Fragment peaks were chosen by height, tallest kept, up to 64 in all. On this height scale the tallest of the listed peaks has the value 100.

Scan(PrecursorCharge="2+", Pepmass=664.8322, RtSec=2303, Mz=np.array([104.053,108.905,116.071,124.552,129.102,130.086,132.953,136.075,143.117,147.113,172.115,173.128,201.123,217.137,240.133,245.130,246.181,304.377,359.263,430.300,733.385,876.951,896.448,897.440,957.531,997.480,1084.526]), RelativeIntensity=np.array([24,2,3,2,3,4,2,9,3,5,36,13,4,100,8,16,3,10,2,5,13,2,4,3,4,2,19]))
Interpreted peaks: 104.053: imm M; 129.102: y1-18; 130.086: y1-17; 136.075: imm Y; 147.113: y1; 173.128: IS-28 internal; 201.123: IS internal; 217.137: a2; 245.130: b2; 246.181: y2; 359.263: y3; 430.300: y4; 733.385: y7; 896.448: y8; 1084.526: y10
Match: MISTYGMDALVK
Est. probability: 0.99
Chemical formula: C58H97N13O18S2 | Theoretical neutral mass: 1327.6516 Da | Intensity explained: 75% | Backbone bonds with an ion: 7 of 11 | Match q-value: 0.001 | Protein: 60S acidic ribosomal protein P1 (PCOR1329_LOCUS34734, A0ABN9T1T1) | Protein positions: 60-71 | Observed mass: 1327.650 Da

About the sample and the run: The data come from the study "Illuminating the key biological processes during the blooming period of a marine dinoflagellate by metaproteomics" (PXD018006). The sample originates from Prorocentrum donghaiense. Sample conditions: material: cells (field phytoplankton); setting: coastal sea, dinoflagellate bloom area; extract: tryptic peptides, high-pH reversed-phase fraction. The protease here was trypsin. Which instrument and fragmentation? Q Exactive HF and HCD.